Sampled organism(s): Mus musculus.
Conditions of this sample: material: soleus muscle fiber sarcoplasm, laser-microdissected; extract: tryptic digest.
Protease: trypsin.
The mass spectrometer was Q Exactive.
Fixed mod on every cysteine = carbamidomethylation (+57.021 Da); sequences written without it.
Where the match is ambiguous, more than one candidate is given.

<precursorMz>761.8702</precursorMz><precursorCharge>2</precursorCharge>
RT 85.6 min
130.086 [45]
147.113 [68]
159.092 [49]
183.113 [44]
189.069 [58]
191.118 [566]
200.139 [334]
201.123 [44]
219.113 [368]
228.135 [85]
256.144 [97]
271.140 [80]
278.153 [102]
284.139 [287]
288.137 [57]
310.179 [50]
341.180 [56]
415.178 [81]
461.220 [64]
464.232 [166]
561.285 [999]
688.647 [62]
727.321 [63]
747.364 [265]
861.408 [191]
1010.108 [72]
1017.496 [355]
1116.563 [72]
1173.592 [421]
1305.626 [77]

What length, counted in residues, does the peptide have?
It contains 12 residues.

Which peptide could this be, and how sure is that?
AFMGVK[+27.9949]NWPWMK 90%

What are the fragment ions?
y4	561.285
a2	191.118
y9	1173.592
b2	219.113
y7	1017.496
internal WP	284.139
y5	747.364
y6	861.408
y3	464.232
y2	278.153
internal WP-CO	256.144
internal PWM	415.178
internal K[+27.9949]N	271.140
y8	1116.563
y1	147.113
internal MG	189.069
internal MGV	288.137
Imm-W	159.092
y1-NH3	130.086

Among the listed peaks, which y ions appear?
y1, y2, y3, y4, y5, y6, y7, y8 and y9.